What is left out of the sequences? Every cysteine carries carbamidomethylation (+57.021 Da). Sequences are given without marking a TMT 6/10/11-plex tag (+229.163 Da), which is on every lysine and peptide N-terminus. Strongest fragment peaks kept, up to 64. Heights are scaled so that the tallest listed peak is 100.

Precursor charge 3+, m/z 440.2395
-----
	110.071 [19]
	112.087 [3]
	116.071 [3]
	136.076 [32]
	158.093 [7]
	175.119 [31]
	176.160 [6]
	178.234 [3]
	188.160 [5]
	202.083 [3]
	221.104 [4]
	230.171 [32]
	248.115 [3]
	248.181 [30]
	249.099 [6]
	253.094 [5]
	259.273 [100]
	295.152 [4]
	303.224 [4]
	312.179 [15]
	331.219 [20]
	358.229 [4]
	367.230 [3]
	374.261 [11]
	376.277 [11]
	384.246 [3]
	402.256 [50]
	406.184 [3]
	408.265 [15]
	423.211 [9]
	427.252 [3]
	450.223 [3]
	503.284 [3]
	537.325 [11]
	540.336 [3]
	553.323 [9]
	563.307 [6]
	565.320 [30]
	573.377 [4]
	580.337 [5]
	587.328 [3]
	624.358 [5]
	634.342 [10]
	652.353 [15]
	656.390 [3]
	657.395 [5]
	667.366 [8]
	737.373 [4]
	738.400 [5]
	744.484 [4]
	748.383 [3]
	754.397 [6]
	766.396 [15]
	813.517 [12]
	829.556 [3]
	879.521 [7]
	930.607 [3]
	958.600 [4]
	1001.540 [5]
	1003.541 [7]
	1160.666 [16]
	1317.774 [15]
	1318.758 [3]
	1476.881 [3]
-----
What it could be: {"TAYSNLQHR": "99%"}
Modified residues: only the fixed ones
Molecular formula: C54[13C]4H92N17[15N]O17
Calculated monoisotopic mass: 1317.6992 Da
Precursor mass error: -1.9 ppm
Source protein: Cysteine--tRNA ligase (cysS, Q06752)
Residues: 321-329
Species: Bacillus subtilis
Observed mass: 1317.697 Da
Stretches of unproven order: L6-Q7
Peak annotations:
402.256: b2
136.076: imm. Y
230.171: intact tag
175.119: y1
565.320: b3
331.219: b1
110.071: imm. H
766.396: b5
652.353: b4
312.179: y2
537.325: a3
374.261: a2
634.342: b4-H2O
423.211: y3-NH3
553.323: y4
667.366: y5
158.093: y1-NH3
754.397: y6
624.358: a4
738.400: a5
737.373: y6-NH3
295.152: y2-NH3
303.224: a1
112.087: imm. R-NH3
384.246: b2-H2O
748.383: b5-H2O
202.083: internal SN

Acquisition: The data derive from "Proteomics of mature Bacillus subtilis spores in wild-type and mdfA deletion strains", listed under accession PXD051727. Organism(s): Bacillus subtilis PY79. Sample conditions: strain: PY79; material: mature spores; extract: high pH reversed-phase peptide fraction; fraction: 4. Digest: trypsin. The instrument used was Orbitrap Fusion.